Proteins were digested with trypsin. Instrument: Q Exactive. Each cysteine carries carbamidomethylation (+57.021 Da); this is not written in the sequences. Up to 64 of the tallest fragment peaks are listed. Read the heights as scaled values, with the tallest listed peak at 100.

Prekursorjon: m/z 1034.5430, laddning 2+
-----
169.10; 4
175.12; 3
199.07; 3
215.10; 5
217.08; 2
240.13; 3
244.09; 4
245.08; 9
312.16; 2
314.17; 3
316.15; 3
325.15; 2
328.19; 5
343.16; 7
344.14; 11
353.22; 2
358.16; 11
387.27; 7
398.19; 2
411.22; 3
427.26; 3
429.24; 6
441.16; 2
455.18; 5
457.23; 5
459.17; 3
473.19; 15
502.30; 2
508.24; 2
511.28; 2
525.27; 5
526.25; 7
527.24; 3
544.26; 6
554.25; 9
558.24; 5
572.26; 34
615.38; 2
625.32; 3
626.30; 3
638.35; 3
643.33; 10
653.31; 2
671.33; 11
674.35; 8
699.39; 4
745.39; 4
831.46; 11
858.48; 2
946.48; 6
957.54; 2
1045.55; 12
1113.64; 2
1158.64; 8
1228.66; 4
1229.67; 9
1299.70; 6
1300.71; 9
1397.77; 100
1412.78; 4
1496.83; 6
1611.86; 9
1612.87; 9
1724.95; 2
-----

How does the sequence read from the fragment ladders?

The precursor ion at m/z 1034.5430 carries charge 2+, so its neutral mass is 2067.071 Da.

Here is the y series, read from the C-terminus and starting from water plus a proton (19.018):
y1 175.12: +156.10 = R
y3 387.27: +212.15 = a gap (could be L/I + V, in either order)
y4 502.30: +115.03 = D
y5 615.38: +113.08 = L/I
y7 831.46: +216.08 = a gap (could be D + T, or E + S, in either order)
y8 946.48: +115.02 = D
y9 1045.55: +99.07 = V
y10 1158.64: +113.09 = L/I
y11 1229.67: +71.03 = A
y12 1300.71: +71.04 = A
y13 1397.77: +97.06 = P
y14 1496.83: +99.06 = V
y15 1611.86: +115.03 = D
y16 1724.95: +113.09 = L/I
From: last y ion; to: whole peptide (MH+); difference: 343.13 = an unresolved gap

b ladder, starting at 1.007 for a proton, read from the N-terminus:
b2 215.10: +214.09 = a gap (could be D + V, in either order)
b3 344.14: +129.04 = E
b4 457.23: +113.09 = L/I
b5 572.26: +115.03 = D
b6 671.33: +99.07 = V

Partial sequence: (214.09 Da)ELDVPAALVD(216.08 Da)LD(212.15 Da)R. L stands for leucine or isoleucine, which have the same mass.

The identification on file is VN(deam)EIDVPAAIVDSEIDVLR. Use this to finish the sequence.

214.09: VN(deam), 214.095 by calculation
216.08: SE, 216.075 by calculation
212.15: VL, 212.152 by calculation
Peptide mass: 2067.074 Da (calculated).

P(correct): 98%
Labelled peaks:
* 175.12 = y1
* 387.27 = y3
* 502.30 = y4
* 615.38 = y5
* 831.46 = y7
* 946.48 = y8
* 1045.55 = y9
* 1158.64 = y10
* 1229.67 = y11
* 1300.71 = y12
* 1397.77 = y13
* 699.39 = y13++
* 1496.83 = y14
* 1611.86 = y15
* 1724.95 = y16
* 215.10 = b2
* 344.14 = b3
* 457.23 = b4
* 572.26 = b5
* 671.33 = b6
* 554.25 = b5-H2O
* 653.31 = b6-H2O
* 316.15 = a3
* 429.24 = a4
* 544.26 = a5
* 643.33 = a6
* 169.10 = int PA
* 199.07 = int SE-H2O
* 217.08 = int SE
* 240.13 = int PAA
* 245.08 = int N(deam)E
* 312.16 = int DVP
* 328.19 = int IDV
* 353.22 = int PAAI
* 358.16 = int N(deam)EI
* 473.19 = int N(deam)EID
* 1612.87 = y15 isotope